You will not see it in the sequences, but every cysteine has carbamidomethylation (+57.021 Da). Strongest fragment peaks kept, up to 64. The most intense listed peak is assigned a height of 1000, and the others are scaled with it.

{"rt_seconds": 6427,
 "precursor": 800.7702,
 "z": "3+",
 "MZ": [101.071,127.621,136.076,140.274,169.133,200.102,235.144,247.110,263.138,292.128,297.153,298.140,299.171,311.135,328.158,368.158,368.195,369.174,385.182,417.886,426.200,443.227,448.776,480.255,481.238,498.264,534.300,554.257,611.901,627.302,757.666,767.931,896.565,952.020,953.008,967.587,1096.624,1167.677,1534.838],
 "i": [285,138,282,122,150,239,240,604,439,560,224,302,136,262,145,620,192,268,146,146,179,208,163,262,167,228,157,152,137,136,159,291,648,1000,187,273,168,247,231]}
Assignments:
y9: 896.565
y9^2: 448.776
y10: 967.587
y11: 1096.624
y12: 1167.677
y16: 1534.838
y16^2: 767.931
y20^2: 952.020
b2: 200.102
b3: 328.158
b4: 385.182
b5: 498.264
b3-NH3: 311.135
b4-NH3: 368.158
b5-H2O: 480.255
b5-NH3: 481.238
a1: 101.071
int. PAQ: 297.153
int. PEA: 298.140
int. QGI: 299.171
int. PEAA: 369.174
Top candidate: QAQGIPEAAPAQAAEAPVSAAPVKK 90%
Chemical formula: C105H174N30O34 | Calculated mass: 2399.2809 Da | Mass error: +3.3 ppm | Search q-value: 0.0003 | From protein: Ribosomal protein L19 (PHYPA_020261, A9T000) | Residues: 181-205 | Organism: Physcomitrium patens | Neutral mass: 2399.289 Da | Order not shown by the fragments: Q1-A2, P6-A9, P10-A13, P17-K25

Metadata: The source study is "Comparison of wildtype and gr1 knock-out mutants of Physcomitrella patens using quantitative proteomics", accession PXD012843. Origin (species): Physcomitrium patens. Experimental condition: material: protonema; treatment: high light; time: 1 h; mixed genotypes: wild type background (plastid roGFP2 sensor line) and gr1 knockout. The proteins had been digested by trypsin. The instrument in this experiment was Q Exactive; ions were fragmented by HCD.